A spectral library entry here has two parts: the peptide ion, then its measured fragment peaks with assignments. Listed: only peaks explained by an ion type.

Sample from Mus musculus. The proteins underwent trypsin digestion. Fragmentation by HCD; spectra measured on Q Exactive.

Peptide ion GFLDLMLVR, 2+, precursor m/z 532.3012
m/z 86.097 intensidad 100 immonium L/I
m/z 88.039 intensidad 2 immonium D
m/z 104.053 intensidad 8 immonium M
m/z 120.081 intensidad 39 immonium F
m/z 175.118 intensidad 21 y1
m/z 177.102 intensidad 56 a2
m/z 201.123 intensidad 7 internal LD-CO
m/z 205.096 intensidad 21 b2
m/z 229.117 intensidad 6 internal LD
m/z 233.164 intensidad 2 internal FL-CO
m/z 245.130 intensidad 2 internal LM
m/z 257.159 intensidad 2 y2-NH3
m/z 261.159 intensidad 2 internal FL
m/z 274.186 intensidad 6 y2
m/z 318.180 intensidad 5 b3
m/z 342.201 intensidad 2 internal LDL
m/z 360.156 intensidad 5 internal DLM
m/z 387.269 intensidad 11 y3
m/z 433.202 intensidad 2 b4
m/z 473.237 intensidad 4 internal LDLM
m/z 518.310 intensidad 21 y4
m/z 631.393 intensidad 34 y5
m/z 746.420 intensidad 46 y6
m/z 859.504 intensidad 28 y7
Reliability: 0.99